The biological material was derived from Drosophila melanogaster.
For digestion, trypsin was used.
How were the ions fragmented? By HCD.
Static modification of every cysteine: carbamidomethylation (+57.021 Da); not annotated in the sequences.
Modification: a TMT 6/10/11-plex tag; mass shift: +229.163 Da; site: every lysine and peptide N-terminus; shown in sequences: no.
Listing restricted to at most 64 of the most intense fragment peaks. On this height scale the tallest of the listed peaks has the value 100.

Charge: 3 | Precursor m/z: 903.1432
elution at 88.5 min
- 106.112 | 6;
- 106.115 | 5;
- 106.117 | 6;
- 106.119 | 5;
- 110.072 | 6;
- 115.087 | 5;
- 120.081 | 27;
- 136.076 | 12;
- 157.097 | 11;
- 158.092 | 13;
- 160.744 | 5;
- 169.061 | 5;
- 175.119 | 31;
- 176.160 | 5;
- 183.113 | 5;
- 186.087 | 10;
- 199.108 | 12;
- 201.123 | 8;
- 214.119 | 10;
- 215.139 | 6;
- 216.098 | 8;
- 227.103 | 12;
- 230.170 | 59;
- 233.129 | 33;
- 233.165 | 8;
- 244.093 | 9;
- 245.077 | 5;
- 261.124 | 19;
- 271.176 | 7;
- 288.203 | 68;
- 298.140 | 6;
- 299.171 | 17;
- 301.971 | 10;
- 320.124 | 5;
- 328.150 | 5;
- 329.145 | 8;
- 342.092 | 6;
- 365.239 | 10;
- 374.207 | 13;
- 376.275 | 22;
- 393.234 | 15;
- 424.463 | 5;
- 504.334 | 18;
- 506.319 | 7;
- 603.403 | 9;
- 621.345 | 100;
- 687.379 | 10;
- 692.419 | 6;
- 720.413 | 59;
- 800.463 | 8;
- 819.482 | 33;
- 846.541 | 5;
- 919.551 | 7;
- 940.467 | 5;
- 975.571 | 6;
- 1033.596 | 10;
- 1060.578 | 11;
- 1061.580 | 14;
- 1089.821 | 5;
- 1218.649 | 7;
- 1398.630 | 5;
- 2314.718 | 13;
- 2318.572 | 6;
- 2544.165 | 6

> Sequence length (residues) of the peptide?
A total of 23 residues.

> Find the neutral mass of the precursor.
Multiplying (m/z − 1.00728) by 3 gives a neutral mass of 2706.408 Da.

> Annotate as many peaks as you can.
175.119,y_1 +R
288.203,y_2 +L
687.379,y_6
800.463,y_7 +L
1060.578,y_9 +PY
1218.649,y_11 +GT
393.234,b_1 +Y
506.319,b_2 +I
621.345,b_3 +D
720.413,b_4 +V
819.482,b_5 +V
975.571,b_7 +VG
158.092,y_1-NH3
271.176,y_2-NH3
365.239,a_1
692.419,a_4
157.097,int(VG)
186.087,int(AN)
199.108,int(TP)
214.119,int(NV)
216.098,int(NE-CO)
233.129,int(PY-CO)
244.093,int(NE)
261.124,int(PY)
299.171,int(LAN)
329.145,int(VDN)
374.207,int(PYL)
136.076,Imm-Y
230.170,whole tag

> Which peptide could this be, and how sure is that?
YIDVVVGGVDNEGTPYLANVDLR
Match probability: 99%

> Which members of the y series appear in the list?
y1, y2, y6, y7, y9 and y11.